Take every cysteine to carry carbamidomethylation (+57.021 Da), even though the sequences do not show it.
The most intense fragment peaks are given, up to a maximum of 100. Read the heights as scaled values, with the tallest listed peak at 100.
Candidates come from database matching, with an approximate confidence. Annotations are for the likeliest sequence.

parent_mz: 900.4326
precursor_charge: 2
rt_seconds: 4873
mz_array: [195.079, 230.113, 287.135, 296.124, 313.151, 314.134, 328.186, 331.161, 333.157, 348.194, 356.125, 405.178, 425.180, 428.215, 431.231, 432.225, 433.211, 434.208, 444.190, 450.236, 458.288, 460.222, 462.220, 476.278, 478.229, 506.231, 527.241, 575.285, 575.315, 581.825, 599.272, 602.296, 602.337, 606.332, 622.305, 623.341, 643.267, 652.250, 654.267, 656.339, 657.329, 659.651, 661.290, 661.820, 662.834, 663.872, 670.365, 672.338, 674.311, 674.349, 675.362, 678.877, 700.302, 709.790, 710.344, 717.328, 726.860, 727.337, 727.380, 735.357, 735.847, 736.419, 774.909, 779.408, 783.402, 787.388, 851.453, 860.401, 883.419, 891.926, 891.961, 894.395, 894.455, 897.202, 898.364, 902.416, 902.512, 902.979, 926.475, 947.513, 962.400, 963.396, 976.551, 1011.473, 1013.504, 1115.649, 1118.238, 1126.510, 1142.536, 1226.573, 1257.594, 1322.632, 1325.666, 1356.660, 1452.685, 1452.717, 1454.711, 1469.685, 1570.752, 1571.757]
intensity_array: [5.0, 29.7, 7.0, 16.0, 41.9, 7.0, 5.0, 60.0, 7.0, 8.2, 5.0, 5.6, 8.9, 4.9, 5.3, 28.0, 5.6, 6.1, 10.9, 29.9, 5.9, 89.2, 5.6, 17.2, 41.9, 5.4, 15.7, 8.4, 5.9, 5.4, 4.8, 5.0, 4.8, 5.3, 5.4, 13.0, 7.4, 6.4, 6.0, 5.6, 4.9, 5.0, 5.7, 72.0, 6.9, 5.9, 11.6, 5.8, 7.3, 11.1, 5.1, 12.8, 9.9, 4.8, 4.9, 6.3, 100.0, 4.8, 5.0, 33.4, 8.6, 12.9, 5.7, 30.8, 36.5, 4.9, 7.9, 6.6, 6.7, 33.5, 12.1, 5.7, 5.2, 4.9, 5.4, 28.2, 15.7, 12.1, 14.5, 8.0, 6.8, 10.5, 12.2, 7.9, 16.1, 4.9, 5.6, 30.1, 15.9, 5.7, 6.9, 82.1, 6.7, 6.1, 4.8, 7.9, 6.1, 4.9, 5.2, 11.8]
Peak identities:
ion	m/z
y4	476.278
y5 +F	623.341
y6 +L	736.419
y7 +D	851.453
y8 +C	1011.473
y9 +N[Deamidated]	1126.510
y11 +PV	1322.632
y11 2+	661.820
y12 +F	1469.685
y12 2+	735.357
y13 +T	1570.752
b2 +TQ	230.113
b3 +T	331.161
b4 +F	478.229
b5 +P	575.285
b6 +V	674.349
y12-NH3	1452.685
b3-H2O	313.151
b3-NH3	314.134
b4-H2O	460.222
b6-H2O	656.339
b6-NH3	657.329
a4	450.236
parent-NH3 2+	891.926
internal-PVN[Deamidated]CDL	700.302
Ranked matches:
1. TQTFPVN[Deamidated]CDLFDTLK (confidence 0.99)
Modifications: deamidation on N7
Formula: C80H122N18O27S
Error: +3.3 ppm
Matched intensity: 47%
Precursor neutral mass: 1798.851 Da
Order not fixed by the main ion series: T1-Q2, D12-K15

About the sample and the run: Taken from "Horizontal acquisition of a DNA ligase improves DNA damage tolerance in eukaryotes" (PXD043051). Sample source (organism): Adineta vaga. Soluble protein extraction by Dounce lysis, dialysis, FASP tryptic digestion, nanoUHPLC (C18 25 cm) on timsTOF Pro (Bruker) nanoLC-MS/MS. The protease used was trypsin. Spectra from timsTOF Pro.